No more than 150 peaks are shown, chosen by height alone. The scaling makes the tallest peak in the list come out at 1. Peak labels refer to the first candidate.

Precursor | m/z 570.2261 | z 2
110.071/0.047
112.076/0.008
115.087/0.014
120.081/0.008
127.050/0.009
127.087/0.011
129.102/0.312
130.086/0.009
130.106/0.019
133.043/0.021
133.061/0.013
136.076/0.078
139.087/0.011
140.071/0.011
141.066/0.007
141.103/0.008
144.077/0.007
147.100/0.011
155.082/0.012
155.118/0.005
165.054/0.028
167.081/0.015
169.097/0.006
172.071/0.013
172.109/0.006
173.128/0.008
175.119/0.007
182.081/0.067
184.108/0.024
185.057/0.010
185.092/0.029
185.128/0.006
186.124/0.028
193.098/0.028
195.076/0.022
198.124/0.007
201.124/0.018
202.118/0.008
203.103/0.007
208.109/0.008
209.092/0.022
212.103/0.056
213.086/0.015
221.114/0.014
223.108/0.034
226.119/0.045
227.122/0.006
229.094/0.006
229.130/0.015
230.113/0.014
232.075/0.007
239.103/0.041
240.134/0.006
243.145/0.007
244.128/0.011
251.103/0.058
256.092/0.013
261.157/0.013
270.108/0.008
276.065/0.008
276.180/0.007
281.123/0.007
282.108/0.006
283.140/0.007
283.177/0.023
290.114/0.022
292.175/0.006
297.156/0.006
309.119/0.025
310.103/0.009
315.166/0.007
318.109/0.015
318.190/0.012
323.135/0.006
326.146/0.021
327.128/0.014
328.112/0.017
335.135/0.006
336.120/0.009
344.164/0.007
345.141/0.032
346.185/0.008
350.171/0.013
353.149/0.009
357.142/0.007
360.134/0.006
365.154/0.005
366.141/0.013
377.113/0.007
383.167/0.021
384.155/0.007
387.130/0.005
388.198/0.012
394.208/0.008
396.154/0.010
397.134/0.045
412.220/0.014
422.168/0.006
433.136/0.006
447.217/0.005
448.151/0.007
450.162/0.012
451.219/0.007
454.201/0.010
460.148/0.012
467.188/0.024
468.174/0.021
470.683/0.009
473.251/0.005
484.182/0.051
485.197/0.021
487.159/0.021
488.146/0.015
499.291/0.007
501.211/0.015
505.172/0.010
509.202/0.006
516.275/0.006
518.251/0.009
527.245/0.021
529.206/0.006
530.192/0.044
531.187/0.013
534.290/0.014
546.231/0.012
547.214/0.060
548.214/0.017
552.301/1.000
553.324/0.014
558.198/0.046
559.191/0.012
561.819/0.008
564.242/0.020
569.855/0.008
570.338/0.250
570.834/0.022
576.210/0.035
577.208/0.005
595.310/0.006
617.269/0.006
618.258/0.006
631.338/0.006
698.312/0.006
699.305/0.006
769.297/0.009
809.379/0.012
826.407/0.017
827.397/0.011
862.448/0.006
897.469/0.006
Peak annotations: 133.043 [immonium C(cam)] | 136.076 [immonium Y] | 182.081 [y1] | 202.118 [a2] | 212.103 [b2-H2O] | 213.086 [b2-NH3] | 230.113 [b2] | 239.103 [y2] | 327.128 [b3-H2O] | 328.112 [b3-NH3] | 335.135 [y3-H2O] | 336.120 [y3-NH3] | 345.141 [b3] | 353.149 [y3] | 450.162 [y4-NH3] | 467.188 [y4] | 487.159 [b4-H2O] | 488.146 [b4-NH3] | 505.172 [b4] | 547.214 [y5-NH3] | 548.214 [a5] | 558.198 [b5-H2O] | 564.242 [y5] | 576.210 [b5] | 577.208 [b5 isotope] | 618.258 [y6-NH3] | 769.297 [b7-H2O]
Rank 1: QTDC(cam)APNNGY (99%)
Modifications: carbamidomethylation on C4
Chemical formula: C45H66N14O19S
Precursor mass error: +2.4 ppm
Explained intensity: 18%
Bonds covered: 8 of 9
Precursor neutral mass: 1138.438 Da

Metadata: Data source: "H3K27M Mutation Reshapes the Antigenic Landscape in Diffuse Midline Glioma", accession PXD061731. Sample species: Homo sapiens. Conditions of this sample: strain: BT245; material: cells; genotype: H3K27M knockout (mutant H3F3A allele disrupted); health: diffuse midline glioma, H3K27-altered; treatment: untreated; medium: tumour stem medium; extract: HLA class I immunoprecipitation (W6/32). No protease was used to prepare these peptides. Instrument: Orbitrap Exploris 480; fragmentation: HCD.